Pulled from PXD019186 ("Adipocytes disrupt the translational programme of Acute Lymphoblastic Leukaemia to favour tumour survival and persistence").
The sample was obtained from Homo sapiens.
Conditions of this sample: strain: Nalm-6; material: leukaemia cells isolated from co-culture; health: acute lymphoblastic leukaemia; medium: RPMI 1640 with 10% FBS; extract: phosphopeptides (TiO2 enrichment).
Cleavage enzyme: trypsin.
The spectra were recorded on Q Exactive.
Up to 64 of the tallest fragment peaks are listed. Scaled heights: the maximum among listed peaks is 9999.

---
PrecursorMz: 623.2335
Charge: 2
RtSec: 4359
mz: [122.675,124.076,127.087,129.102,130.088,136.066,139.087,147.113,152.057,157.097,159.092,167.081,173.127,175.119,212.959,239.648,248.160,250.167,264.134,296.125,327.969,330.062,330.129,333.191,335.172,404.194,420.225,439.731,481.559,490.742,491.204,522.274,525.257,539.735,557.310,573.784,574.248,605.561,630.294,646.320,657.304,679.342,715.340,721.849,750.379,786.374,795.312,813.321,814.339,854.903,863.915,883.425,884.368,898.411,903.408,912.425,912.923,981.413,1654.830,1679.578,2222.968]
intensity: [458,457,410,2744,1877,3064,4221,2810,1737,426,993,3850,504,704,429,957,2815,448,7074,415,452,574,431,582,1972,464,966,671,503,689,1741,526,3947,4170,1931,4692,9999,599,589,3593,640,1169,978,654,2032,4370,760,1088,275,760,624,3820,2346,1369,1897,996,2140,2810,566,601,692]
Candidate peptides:
1. S(+79.97)PPAS(+79.97)PESWK 99%
Chemical formula: C49H74N12O22P2
Mass error: +0.7 ppm
Protein's organism: Homo sapiens
Precursor neutral mass: 1244.452 Da
Residues whose order the peaks leave open: P6-E7
Annotated peaks: [(129.10, "y1-H2O"), (130.09, "y1-NH3"), (147.11, "y1"), (159.09, "immonium W"), (167.08, "b2-H3PO4"), (264.13, "b3-H3PO4"), (333.19, "y2"), (335.17, "b4-H3PO4"), (420.23, "y3"), (490.74, "y9-H3PO4²⁺"), (491.20, "y8²⁺"), (539.74, "y9²⁺"), (574.25, "precursor-H3PO4²⁺"), (646.32, "y5"), (715.34, "y6-H3PO4"), (786.37, "y7-H3PO4"), (795.31, "y6-H2O"), (813.32, "y6"), (883.43, "y8-H3PO4"), (884.37, "y7"), (981.41, "y8")]